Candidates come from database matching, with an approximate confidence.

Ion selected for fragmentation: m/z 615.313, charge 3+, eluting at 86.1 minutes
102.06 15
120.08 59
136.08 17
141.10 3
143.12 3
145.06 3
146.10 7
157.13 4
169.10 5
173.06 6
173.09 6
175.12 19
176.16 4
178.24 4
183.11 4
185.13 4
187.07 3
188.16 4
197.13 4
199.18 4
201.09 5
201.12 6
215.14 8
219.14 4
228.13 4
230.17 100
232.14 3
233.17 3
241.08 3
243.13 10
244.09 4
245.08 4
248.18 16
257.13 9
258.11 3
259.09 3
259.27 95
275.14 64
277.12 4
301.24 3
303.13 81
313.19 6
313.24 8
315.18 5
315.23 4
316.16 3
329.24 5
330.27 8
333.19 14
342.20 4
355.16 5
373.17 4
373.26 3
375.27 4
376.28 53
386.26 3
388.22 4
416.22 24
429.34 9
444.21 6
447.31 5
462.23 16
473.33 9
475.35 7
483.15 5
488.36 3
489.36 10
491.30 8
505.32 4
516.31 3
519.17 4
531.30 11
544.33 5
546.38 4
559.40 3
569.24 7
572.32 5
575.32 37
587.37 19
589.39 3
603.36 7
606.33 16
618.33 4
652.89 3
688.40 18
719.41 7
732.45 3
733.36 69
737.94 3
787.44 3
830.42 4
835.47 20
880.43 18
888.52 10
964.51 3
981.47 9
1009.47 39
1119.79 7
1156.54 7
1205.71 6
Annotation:
- y_1, 175.12
- y_2, 232.14
- y_3, 333.19
- y_4, 462.23
- y_5, 575.32
- y_6, 688.40
- y_7, 835.47
- y_8, 964.51
- b_1, 329.24
- b_3, 531.30
- b_4, 618.33
- b_5, 733.36
- b_6, 880.43
- b_7, 1009.47
- b_8, 1156.54
- y_3-18, 315.18
- y_3-17, 316.16
- a_1, 301.24
- a_7, 981.47
- immonium E, 102.06
- immonium F, 120.08
- whole tag, 230.17
Possible sequences: {"(tmt)-VSDSDFEFILETGR": 0.99}
Elemental formula: C79[13C]4H127N18[15N]O28
Monoisotopic mass: 1842.9202 Da
Matched intensity: 39%
Cleavages seen: 12 of 13
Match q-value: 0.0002
Source protein: Putative NAD(P)H nitroreductase YfkO (yfkO, O34475)
Protein positions: 27-40
Protein's organism: Bacillus subtilis

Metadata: The sample analysed here came from Bacillus subtilis PY79. Protein digestion was performed with trypsin. The mass spectrometer was Orbitrap Fusion.